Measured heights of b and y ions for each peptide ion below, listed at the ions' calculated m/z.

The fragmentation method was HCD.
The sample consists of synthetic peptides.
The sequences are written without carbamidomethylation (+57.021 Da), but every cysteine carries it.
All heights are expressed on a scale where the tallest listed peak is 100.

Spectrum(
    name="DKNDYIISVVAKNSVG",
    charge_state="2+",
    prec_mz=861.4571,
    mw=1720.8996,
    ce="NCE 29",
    msms=[(244.129, 46, "b2+"), (358.172, 28, "b3+"), (473.199, 83, "b4+"), (504.278, 82, "y5+"), (575.315, 77, "y6+"), (636.262, 58, "b5+"), (674.383, 38, "y7+"), (730.891, 33, "b13++"), (749.346, 93, "b6+"), (773.452, 34, "y8+"), (774.407, 48, "b14++"), (823.941, 33, "b15++"), (860.484, 87, "y9+"), (862.430, 96, "b7+"), (973.568, 100, "y10+"), (1048.531, 56, "b9+"), (1086.652, 47, "y11+"), (1147.599, 55, "b10+"), (1478.785, 37, "y14+")]
)

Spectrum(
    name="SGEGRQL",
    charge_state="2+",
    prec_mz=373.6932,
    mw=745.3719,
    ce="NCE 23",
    msms=[(132.102, 18, "y1+"), (145.061, 54, "b2+"), (260.160, 2, "y2+"), (274.103, 11, "b3+"), (301.666, 5, "y5++"), (308.146, 4, "b6++"), (330.177, 11, "y6++"), (416.262, 6, "y3+"), (473.283, 100, "y4+"), (487.226, 5, "b5+"), (602.326, 75, "y5+"), (615.284, 10, "b6+"), (659.347, 55, "y6+")]
)

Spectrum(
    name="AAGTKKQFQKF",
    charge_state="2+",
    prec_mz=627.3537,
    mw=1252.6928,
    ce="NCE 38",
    msms=[(143.081, 73, "b2+"), (166.086, 8, "y1+"), (200.103, 28, "b3+"), (294.181, 100, "y2+"), (301.151, 30, "b4+"), (343.203, 3, "b7++"), (416.737, 6, "b8++"), (422.240, 9, "y3+"), (429.246, 8, "b5+"), (480.767, 4, "b9++"), (527.806, 10, "y8++"), (544.814, 27, "b10++"), (556.317, 15, "y9++"), (557.341, 22, "b6+"), (569.308, 12, "y4+"), (591.835, 13, "y10++"), (685.399, 23, "b7+"), (697.367, 9, "y5+"), (825.462, 29, "y6+"), (832.468, 24, "b8+"), (953.557, 16, "y7+"), (960.526, 26, "b9+"), (1054.604, 4, "y8+"), (1111.626, 17, "y9+")]
)

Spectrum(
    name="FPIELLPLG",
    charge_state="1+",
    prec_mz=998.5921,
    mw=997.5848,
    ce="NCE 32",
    msms=[(189.123, 3, "y2+"), (245.128, 32, "b2+"), (286.176, 47, "y3+"), (358.213, 22, "b3+"), (399.260, 11, "y4+"), (487.255, 100, "b4+"), (600.339, 93, "b5+"), (713.423, 29, "b6+"), (810.476, 6, "b7+")]
)

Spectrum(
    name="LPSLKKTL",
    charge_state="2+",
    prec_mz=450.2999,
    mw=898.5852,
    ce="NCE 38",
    msms=[(132.102, 46, "y1+"), (211.144, 20, "b2+"), (233.150, 26, "y2+"), (298.176, 33, "b3+"), (345.231, 15, "y6++"), (361.245, 51, "y3+"), (384.753, 26, "b7++"), (393.758, 100, "y7++"), (489.340, 41, "y4+"), (602.424, 30, "y5+"), (689.456, 75, "y6+"), (786.508, 23, "y7+")]
)

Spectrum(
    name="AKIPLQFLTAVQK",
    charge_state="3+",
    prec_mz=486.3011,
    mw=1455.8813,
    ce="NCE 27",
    msms=[(147.113, 22, "y1+"), (200.139, 20, "b2+"), (275.171, 23, "y2+"), (313.223, 14, "b3+"), (326.213, 11, "b6++"), (374.240, 22, "y3+"), (399.747, 18, "b7++"), (410.276, 12, "b4+"), (445.277, 25, "y4+"), (523.360, 22, "b5+"), (546.325, 100, "y5+"), (651.419, 24, "b6+"), (659.409, 36, "y6+"), (798.487, 38, "b7+"), (806.477, 36, "y7+")]
)

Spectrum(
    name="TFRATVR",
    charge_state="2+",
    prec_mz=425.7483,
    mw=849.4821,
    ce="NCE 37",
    msms=[(175.119, 100, "y1+"), (249.123, 9, "b2+"), (274.187, 8, "y2+"), (289.158, 3, "b5++"), (301.690, 8, "y5++"), (375.224, 28, "y6++"), (375.235, 28, "y3+"), (405.224, 11, "b3+"), (446.272, 64, "y4+"), (476.262, 5, "b4+"), (577.309, 34, "b5+"), (676.378, 13, "b6+")]
)

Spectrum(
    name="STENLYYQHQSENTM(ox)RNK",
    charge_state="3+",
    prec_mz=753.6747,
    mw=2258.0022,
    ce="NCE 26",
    msms=[(147.113, 1, "y1+"), (189.087, 14, "b2+"), (318.130, 3, "b3+"), (333.174, 1, "y5++"), (390.195, 2, "y6++"), (432.173, 9, "b4+"), (498.232, 1, "y8++"), (545.257, 14, "b5+"), (562.262, 4, "y9++"), (630.791, 11, "y10++"), (694.820, 13, "y11++"), (708.320, 2, "b6+"), (776.352, 53, "y12++"), (779.383, 2, "y6+"), (857.884, 100, "y13++"), (871.383, 1, "b7+"), (908.425, 1, "y7+"), (914.426, 29, "y14++"), (971.447, 52, "y15++"), (995.457, 5, "y8+"), (1035.969, 50, "y16++"), (1123.516, 1, "y9+")]
)